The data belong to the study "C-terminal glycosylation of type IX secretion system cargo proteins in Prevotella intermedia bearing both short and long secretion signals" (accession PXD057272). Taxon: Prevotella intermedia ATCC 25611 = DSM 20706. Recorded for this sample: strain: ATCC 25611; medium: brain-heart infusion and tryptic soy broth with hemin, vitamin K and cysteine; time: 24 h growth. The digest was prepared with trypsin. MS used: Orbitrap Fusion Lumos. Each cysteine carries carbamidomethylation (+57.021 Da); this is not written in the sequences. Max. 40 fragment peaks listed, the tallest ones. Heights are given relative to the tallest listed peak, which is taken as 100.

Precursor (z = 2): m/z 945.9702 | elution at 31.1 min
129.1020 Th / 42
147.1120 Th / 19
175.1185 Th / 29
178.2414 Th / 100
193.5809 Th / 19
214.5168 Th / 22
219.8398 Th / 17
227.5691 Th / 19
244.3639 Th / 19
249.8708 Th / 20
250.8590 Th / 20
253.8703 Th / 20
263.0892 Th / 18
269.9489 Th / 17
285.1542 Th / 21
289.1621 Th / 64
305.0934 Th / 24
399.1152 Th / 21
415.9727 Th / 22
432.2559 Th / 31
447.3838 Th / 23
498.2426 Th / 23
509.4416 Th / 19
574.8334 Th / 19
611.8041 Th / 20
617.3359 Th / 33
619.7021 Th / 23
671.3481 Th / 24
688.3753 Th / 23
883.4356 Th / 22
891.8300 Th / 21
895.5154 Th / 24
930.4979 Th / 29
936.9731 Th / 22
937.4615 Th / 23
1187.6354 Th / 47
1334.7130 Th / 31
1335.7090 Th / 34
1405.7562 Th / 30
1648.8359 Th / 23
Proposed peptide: NQDQAFEKELAGQSAVR (99%)
PTMs: none; Bond coverage: 8 of 16; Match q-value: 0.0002; Neutral mass: 1889.926 Da; Order not shown by the fragments: N1-Q2, D3-A5, E7-K8, E9-L10, G12-Q13, S14-V16
Interpreted peaks:
* 175.1185 = y1
* 432.2559 = y4
* 617.3359 = y6
* 688.3753 = y7
* 930.4979 = y9
* 1187.6354 = y11
* 1334.7130 = y12
* 1648.8359 = y15
* 671.3481 = y7-NH3
* 937.4615 = precursor-NH3²⁺
* 1335.7090 = y12 M+1